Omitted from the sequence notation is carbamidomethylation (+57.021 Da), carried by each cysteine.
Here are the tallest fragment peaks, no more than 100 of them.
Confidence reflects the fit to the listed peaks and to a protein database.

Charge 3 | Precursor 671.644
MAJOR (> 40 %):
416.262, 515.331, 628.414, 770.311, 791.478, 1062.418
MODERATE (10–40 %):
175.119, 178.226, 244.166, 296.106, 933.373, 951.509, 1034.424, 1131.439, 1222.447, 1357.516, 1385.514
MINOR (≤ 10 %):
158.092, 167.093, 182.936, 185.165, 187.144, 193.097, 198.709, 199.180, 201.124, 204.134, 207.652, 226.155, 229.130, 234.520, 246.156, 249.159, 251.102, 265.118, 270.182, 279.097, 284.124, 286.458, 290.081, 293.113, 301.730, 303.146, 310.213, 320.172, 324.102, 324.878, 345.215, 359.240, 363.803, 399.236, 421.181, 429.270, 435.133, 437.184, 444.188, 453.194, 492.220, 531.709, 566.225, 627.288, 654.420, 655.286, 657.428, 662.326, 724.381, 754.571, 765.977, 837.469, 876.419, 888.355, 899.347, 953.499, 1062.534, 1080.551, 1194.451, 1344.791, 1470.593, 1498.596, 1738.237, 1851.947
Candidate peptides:
1) YRDGYDYECYLVGLAR (prob. 0.99)
Monoisotopic mass: 2011.9098 Da
Bonds covered: 13 of 15
Residues whose order the peaks leave open: Y1-R2, D3-G4
Marked peaks: 175.119 [y_1]; 246.156 [y_2]; 359.240 [y_3]; 416.262 [y_4]; 515.331 [y_5]; 628.414 [y_6]; 791.478 [y_7]; 951.509 [y_8]; 1080.551 [y_9]; 320.172 [b_2]; 492.220 [b_4]; 655.286 [b_5]; 770.311 [b_6]; 933.373 [b_7]; 1062.418 [b_8]; 531.709 [b_8^2]; 1222.447 [b_9]; 1385.514 [b_10]; 1498.596 [b_11]; 158.092 [y_1-17]; 229.130 [y_2-17]; 399.236 [y_4-17]; 1062.534 [y_9-18]; 303.146 [b_2-17]; 627.288 [a_5]; 1034.424 [a_8]; 1194.451 [a_9]; 1357.516 [a_10]; 1470.593 [a_11]; 251.102 [internal-YD-28]; 265.118 [internal-YE-28]; 270.182 [internal-LVG]; 279.097 [internal-YD]; 290.081 [internal-EC]; 293.113 [internal-YE]; 296.106 [internal-CY-28]; 324.102 [internal-CY]; 437.184 [internal-CYL]; 566.225 [internal-ECYL]

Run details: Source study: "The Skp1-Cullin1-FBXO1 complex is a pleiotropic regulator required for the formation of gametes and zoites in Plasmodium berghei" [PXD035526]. Organism of origin: Plasmodium berghei anka. The sample: strain: ANKA; extract: anti-HA co-immunoprecipitation.